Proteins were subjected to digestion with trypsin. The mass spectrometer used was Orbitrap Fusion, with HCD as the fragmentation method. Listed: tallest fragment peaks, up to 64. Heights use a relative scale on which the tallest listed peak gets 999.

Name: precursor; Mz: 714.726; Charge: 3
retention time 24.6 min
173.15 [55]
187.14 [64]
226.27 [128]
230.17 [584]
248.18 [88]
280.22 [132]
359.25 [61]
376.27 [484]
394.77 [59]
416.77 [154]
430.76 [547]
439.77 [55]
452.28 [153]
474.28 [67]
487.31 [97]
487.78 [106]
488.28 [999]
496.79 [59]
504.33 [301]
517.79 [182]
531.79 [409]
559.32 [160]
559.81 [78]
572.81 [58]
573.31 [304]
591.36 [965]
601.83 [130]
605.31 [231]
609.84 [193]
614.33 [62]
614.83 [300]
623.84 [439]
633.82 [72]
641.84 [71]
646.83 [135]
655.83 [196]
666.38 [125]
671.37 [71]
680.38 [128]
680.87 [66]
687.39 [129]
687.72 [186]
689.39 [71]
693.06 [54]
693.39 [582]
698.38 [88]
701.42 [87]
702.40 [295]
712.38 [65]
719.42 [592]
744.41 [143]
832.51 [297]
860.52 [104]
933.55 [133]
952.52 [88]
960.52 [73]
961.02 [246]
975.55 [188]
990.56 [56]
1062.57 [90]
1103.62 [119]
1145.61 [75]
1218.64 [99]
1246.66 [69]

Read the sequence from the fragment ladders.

Precursor m/z 714.726, charge 3+, neutral mass 2141.156 Da.

The y series goes from the C-terminus, and its starting value is water plus a proton (19.018):
y1 376.27: +357.25 = K(+229.16)
y2 504.33: +128.06 = Q
y3 591.36: +87.03 = S
y4 719.42: +128.06 = Q
y5 832.51: +113.09 = L/I
y6 933.55: +101.04 = T
Final y -> MH+: 1208.61 = a gap, not read here

b ions read from the N-terminal end; the starting point is a proton (1.007):
b ion 860.52: +859.51 = a gap, not read here
b ion 975.55: +115.03 = D
b ion 1062.57: +87.02 = S

From b 1062.57, y 933.55 and the neutral mass: 147.05 = M(+15.99)

Result: <859.51>DSM[+15.9949]TLQSQK[+229.1629], incomplete where a mass is shown. Mass does not tell L from I, so L stands for either.

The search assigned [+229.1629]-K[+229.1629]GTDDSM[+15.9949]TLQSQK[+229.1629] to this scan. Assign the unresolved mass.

The gap of 859.51 is [+229.1629]-K[+229.1629]GTD, calculated 859.517.
Calculated mass 2141.161 Da; observed 2141.156 Da.

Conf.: 0.99
Annotated peaks:
- tag ion, 230.17
- y1, 376.27
- b4++, 430.76
- y2-NH3, 487.31
- b5++, 488.28
- y2, 504.33
- b6++, 531.79
- y3, 591.36
- b7++, 605.31
- b8-H2O++, 646.83
- b8++, 655.83
- parent-CH4SO+++, 693.39
- y4-H2O, 701.42
- y4-NH3, 702.40
- b9++, 712.38
- y4, 719.42
- y5, 832.51
- b4, 860.52
- y6, 933.55
- b5, 975.55
- b6, 1062.57
- y8-CH4SO, 1103.62
- b7-CH4SO, 1145.61
- y9-CH4SO, 1218.64